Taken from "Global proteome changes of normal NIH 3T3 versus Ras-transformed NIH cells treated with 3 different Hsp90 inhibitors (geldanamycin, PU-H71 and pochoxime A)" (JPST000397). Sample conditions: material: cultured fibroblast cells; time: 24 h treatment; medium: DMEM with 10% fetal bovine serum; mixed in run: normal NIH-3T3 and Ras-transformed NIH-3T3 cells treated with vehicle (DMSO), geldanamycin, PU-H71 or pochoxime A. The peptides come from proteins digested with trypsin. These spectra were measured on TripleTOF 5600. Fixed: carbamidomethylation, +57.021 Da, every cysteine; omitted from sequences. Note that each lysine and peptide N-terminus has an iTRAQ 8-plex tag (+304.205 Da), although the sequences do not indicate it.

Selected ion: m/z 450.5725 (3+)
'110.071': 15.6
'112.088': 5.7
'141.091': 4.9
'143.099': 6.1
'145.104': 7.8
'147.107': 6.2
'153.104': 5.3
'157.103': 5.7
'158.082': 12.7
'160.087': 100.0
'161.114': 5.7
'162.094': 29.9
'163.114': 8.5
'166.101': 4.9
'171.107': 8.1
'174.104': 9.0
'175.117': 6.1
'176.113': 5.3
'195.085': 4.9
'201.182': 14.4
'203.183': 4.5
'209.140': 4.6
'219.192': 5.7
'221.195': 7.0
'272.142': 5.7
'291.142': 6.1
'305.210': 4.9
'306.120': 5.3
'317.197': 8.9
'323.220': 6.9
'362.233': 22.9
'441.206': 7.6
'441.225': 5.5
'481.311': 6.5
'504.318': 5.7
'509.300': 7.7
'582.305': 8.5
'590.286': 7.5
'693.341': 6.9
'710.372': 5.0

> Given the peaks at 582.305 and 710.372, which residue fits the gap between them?
The gap comes to 128.067. The residue that fits is glutamine (Q), residue mass 128.059.

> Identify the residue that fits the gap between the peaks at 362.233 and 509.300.
Gap: 147.067 | Match: phenylalanine (F) | Residue mass: 147.068

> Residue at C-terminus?
R (arginine).

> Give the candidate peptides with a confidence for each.
GFMQGHVNR (confidence 0.99)

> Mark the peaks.
110.071 → H immonium
175.117 → y1
305.210 → whole tag
362.233 → b1
481.311 → a2
509.300 → b2
582.305 → y5
693.341 → y6-NH3
710.372 → y6

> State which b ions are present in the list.
b1 and b2.

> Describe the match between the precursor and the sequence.
m/z (calc) = 450.5732; error = -1.5 ppm.

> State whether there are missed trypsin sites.
Missed sites: 0.